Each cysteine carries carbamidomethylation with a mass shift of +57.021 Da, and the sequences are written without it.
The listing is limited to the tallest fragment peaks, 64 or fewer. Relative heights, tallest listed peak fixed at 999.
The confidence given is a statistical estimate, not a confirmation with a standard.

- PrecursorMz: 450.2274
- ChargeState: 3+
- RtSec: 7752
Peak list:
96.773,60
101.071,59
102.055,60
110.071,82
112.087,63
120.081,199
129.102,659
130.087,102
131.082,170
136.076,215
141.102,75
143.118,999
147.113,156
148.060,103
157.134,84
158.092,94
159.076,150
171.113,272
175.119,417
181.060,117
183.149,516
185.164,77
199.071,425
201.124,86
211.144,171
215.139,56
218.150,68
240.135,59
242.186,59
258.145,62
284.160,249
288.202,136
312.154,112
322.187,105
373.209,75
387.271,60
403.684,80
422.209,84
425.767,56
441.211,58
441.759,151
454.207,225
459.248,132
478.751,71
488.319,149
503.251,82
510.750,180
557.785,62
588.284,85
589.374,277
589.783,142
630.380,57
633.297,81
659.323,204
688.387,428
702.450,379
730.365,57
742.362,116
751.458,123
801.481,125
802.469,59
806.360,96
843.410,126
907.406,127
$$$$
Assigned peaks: a2 (143.118); y1 (175.119); b2 (171.113); y7++ (454.207); y5 (659.323); imm F (120.081); y8++ (510.750); y10++ (589.783); y3 (459.248); y7 (907.406); y7-CH4SO (843.410); y6-CH4SO (742.362); y2 (322.187); y6 (806.360); y1-NH3 (158.092); y4 (588.284); y7-CH4SO++ (422.209); imm H (110.071); y6++ (403.684); internal SALT (373.209); y8-CH4SO++ (478.751); imm R-NH3 (112.087); b3 (258.145); y10-CH4SO++ (557.785); imm E (102.055); b3-H2O (240.135)
Suggested sequence: GLSALTM[+15.9949]AEHFR, confident
PTMs: oxidation on M7
Elemental formula: C58H93N17O18S
Matched intensity: 41%
Backbone bonds with an ion: 10 of 11
Order not shown by the fragments: G1-L2

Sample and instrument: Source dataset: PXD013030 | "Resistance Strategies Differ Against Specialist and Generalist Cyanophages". Experimental condition: organism: Synechococcus; treatment: cyanophage infection. Protease for the digest: trypsin. Fragment spectra were generated by HCD and measured on Q Exactive.